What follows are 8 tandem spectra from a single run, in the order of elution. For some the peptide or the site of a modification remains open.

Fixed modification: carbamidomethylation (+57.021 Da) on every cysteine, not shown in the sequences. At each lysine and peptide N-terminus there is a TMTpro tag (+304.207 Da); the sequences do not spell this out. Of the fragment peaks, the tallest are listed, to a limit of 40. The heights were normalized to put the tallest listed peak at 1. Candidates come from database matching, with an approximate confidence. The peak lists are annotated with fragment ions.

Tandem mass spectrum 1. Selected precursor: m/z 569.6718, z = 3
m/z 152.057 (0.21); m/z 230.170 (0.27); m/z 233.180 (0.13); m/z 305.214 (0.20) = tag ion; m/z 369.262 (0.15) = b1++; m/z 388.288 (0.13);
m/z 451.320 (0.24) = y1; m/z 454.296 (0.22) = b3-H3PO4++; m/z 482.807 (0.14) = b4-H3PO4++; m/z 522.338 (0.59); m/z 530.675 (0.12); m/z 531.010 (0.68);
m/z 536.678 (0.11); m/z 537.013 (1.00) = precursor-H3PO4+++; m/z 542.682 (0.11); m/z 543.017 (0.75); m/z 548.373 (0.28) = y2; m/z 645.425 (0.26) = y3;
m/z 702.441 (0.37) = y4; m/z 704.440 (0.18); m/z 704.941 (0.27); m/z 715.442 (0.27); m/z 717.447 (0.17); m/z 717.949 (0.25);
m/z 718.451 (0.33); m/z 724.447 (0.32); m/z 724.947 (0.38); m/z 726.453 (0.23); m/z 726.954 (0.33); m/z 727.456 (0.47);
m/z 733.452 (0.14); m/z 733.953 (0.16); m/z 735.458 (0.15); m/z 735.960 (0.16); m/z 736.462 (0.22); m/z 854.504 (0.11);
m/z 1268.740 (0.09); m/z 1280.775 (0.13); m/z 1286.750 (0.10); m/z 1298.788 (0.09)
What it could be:
* KTS[+79.9663]GPPK - 85%
* KT[+79.9663]SGPPK - 15%

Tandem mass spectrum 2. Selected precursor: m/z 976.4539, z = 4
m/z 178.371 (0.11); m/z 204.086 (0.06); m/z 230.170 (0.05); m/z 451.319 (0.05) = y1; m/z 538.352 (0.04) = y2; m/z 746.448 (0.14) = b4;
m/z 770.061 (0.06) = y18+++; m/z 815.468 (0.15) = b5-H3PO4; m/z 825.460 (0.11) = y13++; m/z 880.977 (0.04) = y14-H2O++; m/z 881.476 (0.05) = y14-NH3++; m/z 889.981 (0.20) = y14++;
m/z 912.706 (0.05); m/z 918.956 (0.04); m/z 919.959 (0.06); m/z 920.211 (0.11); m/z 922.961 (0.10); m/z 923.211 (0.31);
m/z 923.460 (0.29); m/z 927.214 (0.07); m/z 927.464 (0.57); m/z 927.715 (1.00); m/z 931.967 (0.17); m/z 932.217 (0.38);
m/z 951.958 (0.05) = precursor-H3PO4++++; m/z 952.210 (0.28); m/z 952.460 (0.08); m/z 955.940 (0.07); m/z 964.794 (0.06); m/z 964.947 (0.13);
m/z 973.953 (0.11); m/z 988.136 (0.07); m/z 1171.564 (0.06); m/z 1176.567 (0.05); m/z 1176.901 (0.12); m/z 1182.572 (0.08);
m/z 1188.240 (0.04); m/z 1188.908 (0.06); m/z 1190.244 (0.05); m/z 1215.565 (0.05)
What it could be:
* GLRDS[+79.9663]PS[+79.9663]SSEDREEDEPSSRPVTSQTASK - 10%
* GLRDS[+79.9663]PSS[+79.9663]SEDREEDEPSSRPVTSQTASK - 10%
* GLRDS[+79.9663]PSSS[+79.9663]EDREEDEPSSRPVTSQTASK - 10%
* GLRDS[+79.9663]PSSSEDREEDEPSSRPVTS[+79.9663]QTASK - 10%

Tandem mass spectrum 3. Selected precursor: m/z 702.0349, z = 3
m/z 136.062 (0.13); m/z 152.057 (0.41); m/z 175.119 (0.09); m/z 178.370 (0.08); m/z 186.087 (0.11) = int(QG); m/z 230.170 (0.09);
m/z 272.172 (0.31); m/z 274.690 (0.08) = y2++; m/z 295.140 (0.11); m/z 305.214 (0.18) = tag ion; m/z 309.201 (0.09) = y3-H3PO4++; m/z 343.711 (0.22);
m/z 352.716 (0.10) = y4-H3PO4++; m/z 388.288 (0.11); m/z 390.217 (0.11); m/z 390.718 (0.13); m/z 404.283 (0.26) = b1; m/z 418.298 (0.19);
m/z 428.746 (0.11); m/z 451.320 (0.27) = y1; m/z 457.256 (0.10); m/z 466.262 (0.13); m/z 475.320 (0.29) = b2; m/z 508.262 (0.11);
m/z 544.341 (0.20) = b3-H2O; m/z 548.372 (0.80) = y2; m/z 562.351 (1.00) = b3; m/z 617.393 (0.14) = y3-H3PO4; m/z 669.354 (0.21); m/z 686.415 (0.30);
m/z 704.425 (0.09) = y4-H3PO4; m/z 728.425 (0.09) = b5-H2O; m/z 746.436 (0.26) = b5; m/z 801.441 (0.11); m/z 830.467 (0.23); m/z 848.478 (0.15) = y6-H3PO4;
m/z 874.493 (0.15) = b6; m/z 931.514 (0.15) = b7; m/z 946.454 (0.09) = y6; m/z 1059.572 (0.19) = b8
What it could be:
* VASPSQGQVGSSS[+79.9663]PK - 98%

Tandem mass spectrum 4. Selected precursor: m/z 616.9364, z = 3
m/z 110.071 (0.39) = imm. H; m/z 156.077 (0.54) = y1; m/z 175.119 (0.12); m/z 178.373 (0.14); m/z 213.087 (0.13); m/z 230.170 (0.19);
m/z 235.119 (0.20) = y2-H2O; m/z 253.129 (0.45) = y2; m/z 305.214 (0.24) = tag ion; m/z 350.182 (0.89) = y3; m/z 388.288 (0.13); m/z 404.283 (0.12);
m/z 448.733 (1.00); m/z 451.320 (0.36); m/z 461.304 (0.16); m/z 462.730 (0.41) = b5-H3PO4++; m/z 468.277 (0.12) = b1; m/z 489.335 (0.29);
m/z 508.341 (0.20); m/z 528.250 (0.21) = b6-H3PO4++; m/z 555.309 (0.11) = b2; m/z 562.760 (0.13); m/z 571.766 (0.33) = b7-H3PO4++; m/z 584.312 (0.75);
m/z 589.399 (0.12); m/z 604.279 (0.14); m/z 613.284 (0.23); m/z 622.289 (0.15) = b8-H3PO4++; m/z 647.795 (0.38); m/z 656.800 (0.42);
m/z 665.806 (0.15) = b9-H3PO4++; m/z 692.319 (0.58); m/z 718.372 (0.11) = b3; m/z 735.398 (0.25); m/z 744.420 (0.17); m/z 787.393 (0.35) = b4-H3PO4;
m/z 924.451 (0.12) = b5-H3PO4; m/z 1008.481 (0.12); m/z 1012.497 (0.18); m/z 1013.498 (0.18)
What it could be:
* YSYS[+79.9663]HMSTSAPPH - 99%

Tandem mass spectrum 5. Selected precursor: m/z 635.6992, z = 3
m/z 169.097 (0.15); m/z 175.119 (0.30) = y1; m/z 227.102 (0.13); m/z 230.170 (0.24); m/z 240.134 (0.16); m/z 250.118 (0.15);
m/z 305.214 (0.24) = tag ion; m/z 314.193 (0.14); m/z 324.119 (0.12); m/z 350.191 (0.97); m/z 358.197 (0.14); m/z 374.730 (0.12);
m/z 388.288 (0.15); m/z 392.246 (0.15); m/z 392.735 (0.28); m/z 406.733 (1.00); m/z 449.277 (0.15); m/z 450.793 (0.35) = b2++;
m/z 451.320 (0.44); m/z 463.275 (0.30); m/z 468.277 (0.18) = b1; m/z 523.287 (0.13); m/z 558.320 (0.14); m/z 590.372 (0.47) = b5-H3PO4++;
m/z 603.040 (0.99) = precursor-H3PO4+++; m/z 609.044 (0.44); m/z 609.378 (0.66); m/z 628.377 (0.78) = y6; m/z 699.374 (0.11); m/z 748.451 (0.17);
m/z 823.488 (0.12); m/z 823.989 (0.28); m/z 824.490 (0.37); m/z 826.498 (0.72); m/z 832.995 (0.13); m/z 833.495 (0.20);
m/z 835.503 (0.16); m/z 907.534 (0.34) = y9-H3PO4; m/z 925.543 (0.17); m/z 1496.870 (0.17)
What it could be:
* YKPLS[+79.9663]PSAVVR - 90%

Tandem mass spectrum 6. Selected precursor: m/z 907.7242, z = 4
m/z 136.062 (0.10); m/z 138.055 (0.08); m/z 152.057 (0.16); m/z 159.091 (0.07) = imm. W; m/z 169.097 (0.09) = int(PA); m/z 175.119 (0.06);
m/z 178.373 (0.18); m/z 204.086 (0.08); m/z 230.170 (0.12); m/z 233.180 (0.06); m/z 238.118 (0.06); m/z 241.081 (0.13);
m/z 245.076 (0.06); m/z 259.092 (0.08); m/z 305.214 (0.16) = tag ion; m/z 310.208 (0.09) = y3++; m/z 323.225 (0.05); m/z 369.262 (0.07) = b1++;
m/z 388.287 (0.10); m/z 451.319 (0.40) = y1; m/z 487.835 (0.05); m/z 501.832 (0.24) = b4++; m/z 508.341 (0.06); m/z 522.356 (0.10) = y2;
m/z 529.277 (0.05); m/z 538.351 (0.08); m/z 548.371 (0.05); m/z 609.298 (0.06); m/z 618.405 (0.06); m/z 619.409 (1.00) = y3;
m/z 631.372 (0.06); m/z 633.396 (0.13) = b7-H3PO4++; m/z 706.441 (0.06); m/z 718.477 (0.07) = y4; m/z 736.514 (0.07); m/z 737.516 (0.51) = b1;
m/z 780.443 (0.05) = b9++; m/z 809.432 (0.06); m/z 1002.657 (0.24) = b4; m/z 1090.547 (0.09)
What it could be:
* KPPAPPS[+79.9663]PVQSQSPSTNWS[+79.9663]PAVPAK - 40%
* KPPAPPS[+79.9663]PVQSQS[+79.9663]PSTNWSPAVPAK - 30%
* KPPAPPS[+79.9663]PVQS[+79.9663]QSPSTNWSPAVPAK - 5%
* KPPAPPS[+79.9663]PVQSQSPS[+79.9663]TNWSPAVPAK - 5%

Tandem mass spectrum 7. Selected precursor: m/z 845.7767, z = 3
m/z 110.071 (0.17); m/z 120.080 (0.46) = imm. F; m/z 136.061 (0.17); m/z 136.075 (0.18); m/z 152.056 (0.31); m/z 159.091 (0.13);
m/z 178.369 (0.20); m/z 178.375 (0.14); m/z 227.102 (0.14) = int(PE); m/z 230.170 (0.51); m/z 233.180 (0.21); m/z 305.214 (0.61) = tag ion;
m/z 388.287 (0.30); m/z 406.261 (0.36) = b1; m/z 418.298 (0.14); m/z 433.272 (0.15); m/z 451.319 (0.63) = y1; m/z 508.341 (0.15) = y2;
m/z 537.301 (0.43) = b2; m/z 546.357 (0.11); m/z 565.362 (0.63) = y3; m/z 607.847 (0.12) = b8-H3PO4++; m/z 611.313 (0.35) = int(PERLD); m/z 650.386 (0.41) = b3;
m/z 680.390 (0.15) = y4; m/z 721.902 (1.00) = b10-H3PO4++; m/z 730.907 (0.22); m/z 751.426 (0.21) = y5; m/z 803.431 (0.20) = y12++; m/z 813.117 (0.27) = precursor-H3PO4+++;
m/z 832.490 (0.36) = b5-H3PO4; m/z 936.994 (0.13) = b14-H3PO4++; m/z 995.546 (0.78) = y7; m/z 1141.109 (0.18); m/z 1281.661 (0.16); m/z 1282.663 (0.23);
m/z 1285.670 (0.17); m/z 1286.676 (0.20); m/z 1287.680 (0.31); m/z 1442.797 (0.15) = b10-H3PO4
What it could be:
* TMIIS[+79.9663]PERLDPFADGGK - 99%

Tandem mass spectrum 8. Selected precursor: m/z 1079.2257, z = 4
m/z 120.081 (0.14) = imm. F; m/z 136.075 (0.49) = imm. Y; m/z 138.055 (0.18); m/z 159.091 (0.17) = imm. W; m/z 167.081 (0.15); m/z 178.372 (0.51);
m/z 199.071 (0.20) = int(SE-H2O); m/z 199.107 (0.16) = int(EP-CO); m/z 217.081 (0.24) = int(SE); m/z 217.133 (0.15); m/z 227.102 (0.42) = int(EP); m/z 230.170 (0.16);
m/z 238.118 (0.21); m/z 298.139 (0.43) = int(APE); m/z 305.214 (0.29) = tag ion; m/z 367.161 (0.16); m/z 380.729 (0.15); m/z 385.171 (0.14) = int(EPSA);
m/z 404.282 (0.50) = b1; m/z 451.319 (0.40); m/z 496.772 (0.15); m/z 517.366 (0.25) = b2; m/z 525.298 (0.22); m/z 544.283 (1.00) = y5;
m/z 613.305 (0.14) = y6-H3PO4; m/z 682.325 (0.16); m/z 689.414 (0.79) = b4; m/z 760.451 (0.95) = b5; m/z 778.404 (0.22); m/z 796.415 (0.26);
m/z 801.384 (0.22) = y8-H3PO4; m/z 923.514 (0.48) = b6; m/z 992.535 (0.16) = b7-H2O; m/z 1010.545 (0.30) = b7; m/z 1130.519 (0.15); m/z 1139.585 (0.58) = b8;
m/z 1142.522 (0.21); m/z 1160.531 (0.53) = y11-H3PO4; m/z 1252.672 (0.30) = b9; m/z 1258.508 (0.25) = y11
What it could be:
* VLGDAYSELSENSESWEPSAPEASSEPFDTSS[+79.9663]PQSGR - 85%

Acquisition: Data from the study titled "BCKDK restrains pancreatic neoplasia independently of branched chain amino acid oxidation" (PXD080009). The sample comes from Mus musculus. Protease: trypsin. How were the spectra acquired? On Orbitrap Fusion Lumos, using HCD.